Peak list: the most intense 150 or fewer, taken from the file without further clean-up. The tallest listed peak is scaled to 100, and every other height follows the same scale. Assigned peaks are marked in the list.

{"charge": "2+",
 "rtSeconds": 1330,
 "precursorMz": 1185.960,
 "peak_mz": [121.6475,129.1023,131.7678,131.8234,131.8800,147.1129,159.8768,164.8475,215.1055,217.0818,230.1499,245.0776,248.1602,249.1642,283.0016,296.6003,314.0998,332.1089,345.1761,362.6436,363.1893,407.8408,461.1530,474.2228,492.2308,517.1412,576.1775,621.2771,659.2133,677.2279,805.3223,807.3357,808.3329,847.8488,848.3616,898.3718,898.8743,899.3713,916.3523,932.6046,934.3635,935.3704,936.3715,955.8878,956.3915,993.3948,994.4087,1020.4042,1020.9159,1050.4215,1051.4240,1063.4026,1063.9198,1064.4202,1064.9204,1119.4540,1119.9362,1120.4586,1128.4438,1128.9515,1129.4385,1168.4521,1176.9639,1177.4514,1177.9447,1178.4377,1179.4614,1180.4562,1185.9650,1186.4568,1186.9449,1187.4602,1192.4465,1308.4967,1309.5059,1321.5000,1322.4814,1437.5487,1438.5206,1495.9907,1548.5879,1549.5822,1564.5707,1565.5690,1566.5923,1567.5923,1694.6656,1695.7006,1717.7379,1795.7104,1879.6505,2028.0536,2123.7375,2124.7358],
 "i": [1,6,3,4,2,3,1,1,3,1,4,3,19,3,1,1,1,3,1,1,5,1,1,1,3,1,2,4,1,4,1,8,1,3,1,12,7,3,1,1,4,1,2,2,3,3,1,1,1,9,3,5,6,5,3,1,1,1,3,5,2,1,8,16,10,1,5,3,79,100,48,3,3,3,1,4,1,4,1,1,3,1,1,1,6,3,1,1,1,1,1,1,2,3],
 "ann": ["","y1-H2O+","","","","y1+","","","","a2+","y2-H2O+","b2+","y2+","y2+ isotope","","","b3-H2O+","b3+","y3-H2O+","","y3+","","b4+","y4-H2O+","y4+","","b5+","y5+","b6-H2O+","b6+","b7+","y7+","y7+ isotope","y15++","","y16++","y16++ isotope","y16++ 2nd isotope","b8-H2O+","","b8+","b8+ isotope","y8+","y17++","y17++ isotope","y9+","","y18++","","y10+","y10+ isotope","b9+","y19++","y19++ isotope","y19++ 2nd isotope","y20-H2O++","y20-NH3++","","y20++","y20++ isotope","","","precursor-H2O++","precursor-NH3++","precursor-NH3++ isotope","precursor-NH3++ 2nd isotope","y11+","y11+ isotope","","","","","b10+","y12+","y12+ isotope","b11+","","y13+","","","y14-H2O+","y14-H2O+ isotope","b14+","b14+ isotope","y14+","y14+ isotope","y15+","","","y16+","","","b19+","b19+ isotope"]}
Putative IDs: {"DESEDTKEEEEGGEGEEEDTK": "near certain"}
Modified residues: none
Elemental formula: C91H139N23O51
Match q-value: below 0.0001
From protein: Neurofilament light polypeptide (Nefl, P08551)
Taxon: Mus musculus
Stretches of unproven order: G15-E16

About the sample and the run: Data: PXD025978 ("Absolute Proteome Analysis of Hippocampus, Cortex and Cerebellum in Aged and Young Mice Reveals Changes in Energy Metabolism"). The sample was prepared from Mus musculus. Sample conditions: strain: C57BL/10J; extract: SDS lysate, MED FASP LysC and trypsin digest. Cleavage enzyme: trypsin. Instrument: Q Exactive HF (fragmentation by HCD).